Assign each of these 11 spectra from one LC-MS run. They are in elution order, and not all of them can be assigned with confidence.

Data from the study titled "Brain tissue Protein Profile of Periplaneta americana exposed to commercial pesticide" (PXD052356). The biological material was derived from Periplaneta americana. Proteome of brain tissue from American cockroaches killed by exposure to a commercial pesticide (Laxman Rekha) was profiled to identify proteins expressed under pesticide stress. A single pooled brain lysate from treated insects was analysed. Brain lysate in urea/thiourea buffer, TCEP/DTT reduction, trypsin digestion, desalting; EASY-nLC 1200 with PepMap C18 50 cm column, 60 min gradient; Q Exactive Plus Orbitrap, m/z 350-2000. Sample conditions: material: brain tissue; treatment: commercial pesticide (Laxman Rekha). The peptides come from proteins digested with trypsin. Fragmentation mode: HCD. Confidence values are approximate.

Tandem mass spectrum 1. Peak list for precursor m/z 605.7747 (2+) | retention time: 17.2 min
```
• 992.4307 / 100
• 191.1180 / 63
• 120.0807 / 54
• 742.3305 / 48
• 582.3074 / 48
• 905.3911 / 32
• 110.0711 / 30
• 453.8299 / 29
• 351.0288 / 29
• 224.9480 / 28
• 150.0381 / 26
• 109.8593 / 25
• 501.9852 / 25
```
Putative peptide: AFSYC[Carbamidomethyl]GVGHGR (confidence 0.90)
Ions assigned:
110.0711,imm H
120.0807,imm F
191.1180,a2
582.3074,y6
742.3305,y7
905.3911,y8
992.4307,y9

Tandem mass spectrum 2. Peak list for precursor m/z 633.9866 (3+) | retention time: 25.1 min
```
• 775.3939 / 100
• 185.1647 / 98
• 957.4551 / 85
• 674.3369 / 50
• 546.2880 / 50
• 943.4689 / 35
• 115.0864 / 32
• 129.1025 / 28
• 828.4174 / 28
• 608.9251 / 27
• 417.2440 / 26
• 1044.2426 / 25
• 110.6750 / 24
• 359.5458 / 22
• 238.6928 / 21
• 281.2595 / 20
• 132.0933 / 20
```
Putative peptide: VLYSHLDEPATQEIER (confidence 0.90)
Ions assigned:
185.1647,a2
417.2440,y3
546.2880,y4
674.3369,y5
775.3939,y6
828.4174,b7
943.4689,y8
957.4551,b8

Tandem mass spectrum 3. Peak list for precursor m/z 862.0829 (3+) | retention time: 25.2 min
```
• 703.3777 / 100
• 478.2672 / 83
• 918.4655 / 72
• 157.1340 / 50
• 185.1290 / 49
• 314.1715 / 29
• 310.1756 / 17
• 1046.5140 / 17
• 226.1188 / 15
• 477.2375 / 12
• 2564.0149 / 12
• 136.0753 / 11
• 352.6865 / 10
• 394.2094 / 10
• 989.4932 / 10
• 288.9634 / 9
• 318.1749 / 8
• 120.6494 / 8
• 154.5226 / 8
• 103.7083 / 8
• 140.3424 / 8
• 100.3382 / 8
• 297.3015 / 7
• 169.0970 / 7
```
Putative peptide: ALEYIAAHPEENEAGAGSAPQPAYK (confidence 0.90)
Ions assigned:
136.0753,imm Y
157.1340,a2
169.0970,AP internal
185.1290,b2
226.1188,PQ internal
310.1756,y2
314.1715,b3
394.2094,APQP internal
477.2375,b4
478.2672,y4
703.3777,y6
918.4655,y9
989.4932,y10
1046.5140,y11

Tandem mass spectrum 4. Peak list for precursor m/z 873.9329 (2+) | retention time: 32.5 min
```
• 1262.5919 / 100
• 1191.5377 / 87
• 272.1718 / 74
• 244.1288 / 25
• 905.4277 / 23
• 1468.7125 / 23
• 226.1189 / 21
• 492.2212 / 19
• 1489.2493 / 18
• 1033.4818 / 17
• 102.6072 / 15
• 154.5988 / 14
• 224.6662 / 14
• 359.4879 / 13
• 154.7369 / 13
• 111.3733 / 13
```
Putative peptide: AATIQAGTQGAVWAMDR (confidence 0.90)
Ions assigned:
226.1189,b3-H2O
244.1288,b3
492.2212,y4
905.4277,y8
1033.4818,y9
1262.5919,y12

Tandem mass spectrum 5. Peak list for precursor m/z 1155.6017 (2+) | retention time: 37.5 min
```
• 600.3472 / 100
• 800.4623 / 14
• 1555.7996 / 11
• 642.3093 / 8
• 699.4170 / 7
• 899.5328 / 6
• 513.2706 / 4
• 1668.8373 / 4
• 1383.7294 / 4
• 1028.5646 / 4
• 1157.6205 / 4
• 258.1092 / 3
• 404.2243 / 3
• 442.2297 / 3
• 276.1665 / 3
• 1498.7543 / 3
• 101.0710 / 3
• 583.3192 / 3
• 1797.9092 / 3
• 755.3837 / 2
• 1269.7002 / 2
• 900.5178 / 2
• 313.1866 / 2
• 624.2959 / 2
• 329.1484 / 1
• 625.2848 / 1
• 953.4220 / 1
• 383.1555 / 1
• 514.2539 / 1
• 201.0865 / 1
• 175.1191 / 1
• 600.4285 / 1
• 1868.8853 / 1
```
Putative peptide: ALQEAELGDNIQEVTVPVQTR (confidence 0.99)
Ions assigned:
101.0710,imm Q
175.1191,y1
201.0865,EA internal
258.1092,QE internal
276.1665,y2
313.1866,b3
329.1484,QEA internal
404.2243,y3
442.2297,b4
513.2706,b5
583.3192,y5-NH3
600.3472,y5
624.2959,b6-H2O
625.2848,b6-NH3
642.3093,b6
699.4170,y6
755.3837,b7
800.4623,y7
899.5328,y8
1028.5646,y9
1269.7002,y11
1555.7996,y14
1797.9092,y16

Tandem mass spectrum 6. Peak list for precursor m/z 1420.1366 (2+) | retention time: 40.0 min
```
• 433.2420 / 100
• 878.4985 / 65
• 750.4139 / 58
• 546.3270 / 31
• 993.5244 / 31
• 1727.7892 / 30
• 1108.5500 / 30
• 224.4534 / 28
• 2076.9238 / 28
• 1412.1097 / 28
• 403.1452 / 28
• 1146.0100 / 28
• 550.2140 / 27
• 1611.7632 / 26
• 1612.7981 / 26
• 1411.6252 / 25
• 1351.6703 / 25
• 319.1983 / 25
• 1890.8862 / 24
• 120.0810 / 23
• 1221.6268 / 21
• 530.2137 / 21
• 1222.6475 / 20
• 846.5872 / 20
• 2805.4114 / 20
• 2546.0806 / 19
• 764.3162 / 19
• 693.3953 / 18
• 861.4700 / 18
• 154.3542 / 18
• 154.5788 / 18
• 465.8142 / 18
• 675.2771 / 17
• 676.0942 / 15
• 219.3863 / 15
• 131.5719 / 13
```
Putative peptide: FSGEEVDDAYDNFEIDDKGFINTAK (confidence 0.90)
Ions assigned:
120.0810,imm F
319.1983,y3
403.1452,SGEE internal
433.2420,y4
546.3270,y5
550.2140,b5
693.3953,y6
750.4139,y7
764.3162,b7
861.4700,y8-NH3
878.4985,y8
993.5244,y9
1108.5500,y10
1221.6268,y11
1411.6252,precursor-NH3^2+

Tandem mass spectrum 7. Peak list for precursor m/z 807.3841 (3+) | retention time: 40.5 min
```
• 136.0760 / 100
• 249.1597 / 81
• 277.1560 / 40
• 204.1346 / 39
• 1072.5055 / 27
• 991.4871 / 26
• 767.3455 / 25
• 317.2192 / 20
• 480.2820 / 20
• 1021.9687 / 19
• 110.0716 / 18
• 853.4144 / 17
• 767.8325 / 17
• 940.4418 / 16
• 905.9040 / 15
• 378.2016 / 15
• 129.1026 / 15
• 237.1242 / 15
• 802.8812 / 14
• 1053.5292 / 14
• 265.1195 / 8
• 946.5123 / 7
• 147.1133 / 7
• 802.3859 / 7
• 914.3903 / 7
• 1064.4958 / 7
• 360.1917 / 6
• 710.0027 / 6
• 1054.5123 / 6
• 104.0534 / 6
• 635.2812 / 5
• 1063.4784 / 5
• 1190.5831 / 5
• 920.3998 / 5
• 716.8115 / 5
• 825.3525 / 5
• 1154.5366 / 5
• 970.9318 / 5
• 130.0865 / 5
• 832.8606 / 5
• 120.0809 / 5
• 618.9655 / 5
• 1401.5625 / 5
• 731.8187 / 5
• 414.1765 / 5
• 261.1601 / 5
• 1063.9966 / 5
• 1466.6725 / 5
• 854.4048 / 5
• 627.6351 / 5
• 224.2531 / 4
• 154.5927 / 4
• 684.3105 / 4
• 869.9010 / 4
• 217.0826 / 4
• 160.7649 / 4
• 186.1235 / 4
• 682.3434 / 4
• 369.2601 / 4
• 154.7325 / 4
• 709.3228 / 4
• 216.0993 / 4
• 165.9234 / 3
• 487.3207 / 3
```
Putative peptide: LYTYFEHFEHSLGNAMYLGK (confidence 0.50); LYTYFEHFEHSLGNAMYIGK (confidence 0.50)
Leucine and isoleucine cannot be told apart here.
Ions assigned, taking the likeliest candidate:
104.0534,imm M
110.0716,imm H
120.0809,imm F
129.1026,y1-H2O
130.0865,y1-NH3
136.0760,imm Y
147.1133,y1
186.1235,y2-H2O
204.1346,y2
237.1242,YT-CO internal
249.1597,a2
265.1195,YT internal
277.1560,b2
317.2192,y3
360.1917,b3-H2O
378.2016,b3
414.1765,FEH internal
480.2820,y4
684.3105,b10^2+
802.3859,y14^2+
853.4144,y8
869.9010,b14^2+
940.4418,y16^2+
970.9318,b16^2+
1021.9687,y17^2+
1053.5292,y10
1063.4784,y18-H2O^2+
1063.9966,y18-NH3^2+
1064.4958,y18-NH3^2+ isotope
1072.5055,y18^2+
1190.5831,y11

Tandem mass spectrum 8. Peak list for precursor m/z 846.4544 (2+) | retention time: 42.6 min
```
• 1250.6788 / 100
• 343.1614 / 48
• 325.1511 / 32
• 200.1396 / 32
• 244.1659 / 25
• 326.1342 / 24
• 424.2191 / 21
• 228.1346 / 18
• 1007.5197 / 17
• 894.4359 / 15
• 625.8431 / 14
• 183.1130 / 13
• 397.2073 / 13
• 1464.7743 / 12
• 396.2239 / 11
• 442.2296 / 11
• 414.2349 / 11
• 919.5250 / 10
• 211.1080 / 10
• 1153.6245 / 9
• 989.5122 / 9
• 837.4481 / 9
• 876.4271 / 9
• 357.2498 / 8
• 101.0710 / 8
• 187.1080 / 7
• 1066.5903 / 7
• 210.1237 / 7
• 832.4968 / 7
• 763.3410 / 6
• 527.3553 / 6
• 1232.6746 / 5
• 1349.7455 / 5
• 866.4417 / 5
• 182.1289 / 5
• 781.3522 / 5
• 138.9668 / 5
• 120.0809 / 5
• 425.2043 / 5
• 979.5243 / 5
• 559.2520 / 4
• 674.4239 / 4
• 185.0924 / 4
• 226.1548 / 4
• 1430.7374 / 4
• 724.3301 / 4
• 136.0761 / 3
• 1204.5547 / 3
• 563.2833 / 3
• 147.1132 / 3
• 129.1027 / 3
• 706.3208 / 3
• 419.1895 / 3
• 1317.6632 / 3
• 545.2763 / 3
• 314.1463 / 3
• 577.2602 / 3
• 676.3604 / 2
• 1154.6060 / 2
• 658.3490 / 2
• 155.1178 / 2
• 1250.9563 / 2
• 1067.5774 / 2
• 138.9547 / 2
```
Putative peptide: QVDVPSFSGTFGILPK (confidence 0.99)
Ions assigned:
101.0710,a1
120.0809,imm F
129.1027,y1-H2O
147.1132,y1
185.0924,PS internal
200.1396,a2
210.1237,b2-H2O
211.1080,b2-NH3
226.1548,y2-H2O
228.1346,b2
244.1659,y2
325.1511,b3-H2O
326.1342,b3-NH3
343.1614,b3
357.2498,y3
414.2349,a4
419.1895,PSFS internal
424.2191,b4-H2O
425.2043,b4-NH3
442.2296,b4
527.3553,y5
577.2602,PSFSGT internal
625.8431,y12^2+
674.4239,y6
832.4968,y8
837.4481,precursor-H2O^2+
919.5250,y9
1066.5903,y10
1153.6245,y11
1204.5547,b12-H2O
1232.6746,y12-H2O
1250.6788,y12
1349.7455,y13
1430.7374,b14-H2O
1464.7743,y14

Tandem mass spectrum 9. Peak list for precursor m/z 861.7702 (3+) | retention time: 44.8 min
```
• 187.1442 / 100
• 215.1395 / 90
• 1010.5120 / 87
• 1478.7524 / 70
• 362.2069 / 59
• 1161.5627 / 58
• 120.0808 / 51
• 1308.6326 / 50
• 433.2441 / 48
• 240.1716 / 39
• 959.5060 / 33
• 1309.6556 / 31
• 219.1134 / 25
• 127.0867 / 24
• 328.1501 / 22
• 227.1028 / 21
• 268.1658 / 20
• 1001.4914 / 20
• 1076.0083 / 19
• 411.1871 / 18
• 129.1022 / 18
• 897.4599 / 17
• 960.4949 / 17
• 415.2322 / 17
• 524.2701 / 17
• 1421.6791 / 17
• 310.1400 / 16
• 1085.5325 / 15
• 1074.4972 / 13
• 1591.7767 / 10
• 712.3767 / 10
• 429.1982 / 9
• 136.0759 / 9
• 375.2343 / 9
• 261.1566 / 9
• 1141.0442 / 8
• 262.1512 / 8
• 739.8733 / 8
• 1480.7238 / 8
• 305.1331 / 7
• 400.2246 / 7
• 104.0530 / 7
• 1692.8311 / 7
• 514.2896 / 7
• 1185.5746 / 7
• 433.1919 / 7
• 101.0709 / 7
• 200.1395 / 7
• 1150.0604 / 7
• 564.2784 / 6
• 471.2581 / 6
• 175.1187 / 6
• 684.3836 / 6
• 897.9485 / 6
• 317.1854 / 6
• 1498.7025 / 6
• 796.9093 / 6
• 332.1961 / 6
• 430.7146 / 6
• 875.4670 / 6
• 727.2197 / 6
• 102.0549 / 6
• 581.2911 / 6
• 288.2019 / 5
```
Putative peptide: TLFAMPETTIGLFSDVGGSHFLSR (confidence 0.99)
Ions assigned:
102.0549,imm E
104.0530,imm M
120.0808,imm F
175.1187,y1
187.1442,a2
215.1395,b2
219.1134,FA internal
227.1028,PE internal
262.1512,y2
310.1400,PET-H2O internal
328.1501,PET internal
332.1961,LFA internal
362.2069,b3
375.2343,y3
415.2322,b4-H2O
429.1982,PETT internal
433.2441,b4
564.2784,b5
581.2911,y11^2+
739.8733,y14^2+
897.4599,y17^2+
959.5060,y9
1010.5120,y19^2+
1161.5627,y11
1308.6326,y12

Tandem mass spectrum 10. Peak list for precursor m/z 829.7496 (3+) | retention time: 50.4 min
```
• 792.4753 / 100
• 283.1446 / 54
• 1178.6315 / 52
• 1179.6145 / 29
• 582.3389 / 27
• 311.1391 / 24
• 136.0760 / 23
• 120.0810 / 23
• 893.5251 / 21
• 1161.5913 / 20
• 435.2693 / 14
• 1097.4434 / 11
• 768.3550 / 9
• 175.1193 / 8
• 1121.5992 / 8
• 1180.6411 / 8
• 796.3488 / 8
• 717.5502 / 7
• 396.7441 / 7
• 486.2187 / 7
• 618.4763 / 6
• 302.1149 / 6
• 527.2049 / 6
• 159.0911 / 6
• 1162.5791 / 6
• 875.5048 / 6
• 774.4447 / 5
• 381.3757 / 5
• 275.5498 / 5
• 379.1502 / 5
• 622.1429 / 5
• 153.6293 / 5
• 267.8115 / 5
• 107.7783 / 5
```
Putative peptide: FYAEDGIWDLVGNNTPIFFIR (confidence 0.99)
Ions assigned:
120.0810,imm F
136.0760,imm Y
159.0911,imm W
175.1193,y1
283.1446,a2
302.1149,WD internal
311.1391,b2
396.7441,y6^2+
435.2693,y3
582.3389,y4
768.3550,a7
792.4753,y6
796.3488,b7
875.5048,y7-H2O
893.5251,y7
1097.4434,b9
1121.5992,y9
1161.5913,y10-NH3
1178.6315,y10

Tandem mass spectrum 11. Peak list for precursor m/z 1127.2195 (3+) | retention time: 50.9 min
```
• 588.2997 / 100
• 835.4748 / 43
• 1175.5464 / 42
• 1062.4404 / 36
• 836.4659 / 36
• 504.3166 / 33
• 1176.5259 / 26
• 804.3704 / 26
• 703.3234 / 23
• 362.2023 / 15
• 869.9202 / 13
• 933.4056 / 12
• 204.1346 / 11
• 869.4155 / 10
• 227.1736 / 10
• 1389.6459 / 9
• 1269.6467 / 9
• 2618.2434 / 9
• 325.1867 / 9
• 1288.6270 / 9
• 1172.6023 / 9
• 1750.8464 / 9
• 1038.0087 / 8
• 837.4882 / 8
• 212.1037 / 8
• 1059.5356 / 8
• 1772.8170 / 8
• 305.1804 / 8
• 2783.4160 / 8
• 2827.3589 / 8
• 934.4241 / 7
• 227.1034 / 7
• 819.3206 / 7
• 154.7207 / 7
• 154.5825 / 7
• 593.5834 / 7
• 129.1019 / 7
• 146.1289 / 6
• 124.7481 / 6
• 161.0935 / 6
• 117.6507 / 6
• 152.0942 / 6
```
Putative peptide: ISTILNTMGQLFDDAELQTLIEETDPEGTGK (confidence 0.90)
Ions assigned:
129.1019,y1-H2O
204.1346,y2
227.1034,PE internal
227.1736,IL internal
305.1804,y3
362.2023,y4
588.2997,y6
703.3234,y7
804.3704,y8
933.4056,y9
1059.5356,b10
1062.4404,y10
1175.5464,y11
1288.6270,y12